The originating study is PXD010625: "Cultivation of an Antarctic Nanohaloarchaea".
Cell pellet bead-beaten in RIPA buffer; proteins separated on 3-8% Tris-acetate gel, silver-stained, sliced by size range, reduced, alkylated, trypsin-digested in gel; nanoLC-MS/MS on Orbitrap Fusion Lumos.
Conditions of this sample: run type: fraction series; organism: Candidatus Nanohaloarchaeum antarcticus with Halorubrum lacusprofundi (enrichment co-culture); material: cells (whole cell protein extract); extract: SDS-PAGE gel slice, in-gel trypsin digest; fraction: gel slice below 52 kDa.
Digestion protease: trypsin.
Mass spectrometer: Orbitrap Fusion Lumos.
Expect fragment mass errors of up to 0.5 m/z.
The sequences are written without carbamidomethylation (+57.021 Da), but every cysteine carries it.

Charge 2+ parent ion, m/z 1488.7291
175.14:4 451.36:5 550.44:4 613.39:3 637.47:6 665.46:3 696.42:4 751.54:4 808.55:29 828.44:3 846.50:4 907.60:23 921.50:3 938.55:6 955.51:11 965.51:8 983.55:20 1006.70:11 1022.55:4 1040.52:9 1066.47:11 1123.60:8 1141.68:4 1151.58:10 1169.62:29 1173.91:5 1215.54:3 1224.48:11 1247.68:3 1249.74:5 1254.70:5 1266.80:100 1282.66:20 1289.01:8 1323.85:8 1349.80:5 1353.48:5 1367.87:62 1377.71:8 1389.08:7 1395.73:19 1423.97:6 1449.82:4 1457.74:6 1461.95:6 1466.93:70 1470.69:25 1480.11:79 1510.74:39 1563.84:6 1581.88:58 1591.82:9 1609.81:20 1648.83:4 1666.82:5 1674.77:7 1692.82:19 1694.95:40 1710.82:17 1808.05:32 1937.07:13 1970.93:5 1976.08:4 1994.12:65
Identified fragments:
y1 +R	175.14
y3 +YL	451.36
y4 +V	550.44
y5 +S	637.47
y6 +N	751.54
y7 +G	808.55
y8 +V	907.60
y9 +V	1006.70
y11 +PY	1266.80
y12 +T	1367.87
y13 +V	1466.93
y14 +D	1581.88
y15 +L	1694.95
y16 +L	1808.05
y17 +E	1937.07
y18 +G	1994.12
y19^2 +H	1066.47
y21^2 +TN	1173.91
y22^2 +T	1224.48
y23^2 +E	1289.01
y24^2 +E	1353.48
y25^2 +A	1389.08
b8	846.50
b9 +H	983.55
b10 +G	1040.52
b12 +EL	1282.66
b13 +L	1395.73
b14 +D	1510.74
b15 +V	1609.81
b16 +T	1710.82
b18 +PY	1970.93
y11-17	1249.74
y12-18	1349.80
y13-17	1449.82
y14-18	1563.84
y18-18	1976.08
b6-18	613.39
b8-18	828.44
b9-18	965.51
b10-18	1022.55
b11-18	1151.58
b13-18	1377.71
b15-18	1591.82
b16-18	1692.82
a9	955.51
a11	1141.68
a12	1254.70
b11 or y10	1169.62
p-18^2	1480.11
Plausible peptides:
- EAAEETTNHGELLDVTPYVVGNSVYLR (very high, 99%)
Molecular formula: C130H202N34O46 | Calculated monoisotopic mass: 2975.4512 Da | Precursor error: -2.6 ppm | Explained intensity: 91% | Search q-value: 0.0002